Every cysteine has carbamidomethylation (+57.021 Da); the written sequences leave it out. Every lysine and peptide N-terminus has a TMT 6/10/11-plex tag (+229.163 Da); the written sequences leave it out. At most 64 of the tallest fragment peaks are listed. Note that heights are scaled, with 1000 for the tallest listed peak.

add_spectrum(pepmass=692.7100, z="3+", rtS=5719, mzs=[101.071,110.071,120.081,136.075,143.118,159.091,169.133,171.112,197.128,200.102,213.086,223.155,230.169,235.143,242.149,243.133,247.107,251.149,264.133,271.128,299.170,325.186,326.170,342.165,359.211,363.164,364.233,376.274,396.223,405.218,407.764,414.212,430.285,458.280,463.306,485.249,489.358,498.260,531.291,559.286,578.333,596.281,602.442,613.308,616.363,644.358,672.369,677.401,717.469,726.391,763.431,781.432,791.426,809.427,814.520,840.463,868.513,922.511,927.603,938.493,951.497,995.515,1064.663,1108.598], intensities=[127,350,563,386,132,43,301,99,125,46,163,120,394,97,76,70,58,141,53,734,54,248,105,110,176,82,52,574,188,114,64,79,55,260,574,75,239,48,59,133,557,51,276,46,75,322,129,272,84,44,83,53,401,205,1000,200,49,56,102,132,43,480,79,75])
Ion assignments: 376.274 y1, 463.306 y2, 578.333 y3, 677.401 y4, 840.463 y5, 359.211 b1, 458.280 b2, 644.358 b3, 791.426 b4, 938.493 b5, 995.515 b6, 1108.598 b7, 223.155 y2-18^2, 951.497 y6-17, 430.285 a2, 616.363 a3, 763.431 a4, 143.118 int. GL-28, 171.112 int. GL, 242.149 int. LQ, 299.170 int. GLQ, 101.071 imm Q, 120.081 imm F, 136.075 imm Y, 159.091 imm W, 230.169 cleaved tag
Proposed peptides:
- EVWFFGLQYVDSK (high, 99%)
Formula: C95[13C]8H148N18[15N]2O25; Monoisotopic mass: 2075.1134 Da; Precursor error: -2.5 ppm; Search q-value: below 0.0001; From protein: Radixin (Rdx, P26043); Measured neutral mass: 2075.108 Da

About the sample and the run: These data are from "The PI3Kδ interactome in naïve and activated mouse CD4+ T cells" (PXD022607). Taxonomy: Mus musculus. Experimental condition: material: CD4+ T cell blasts; extract: streptavidin affinity purification; mixed: p110δ-AviTag vs control pull-down, unstimulated vs TCR-stimulated. Peptides were generated by digestion with trypsin. For these measurements the instrument was Q Exactive Plus and fragmentation was done by HCD.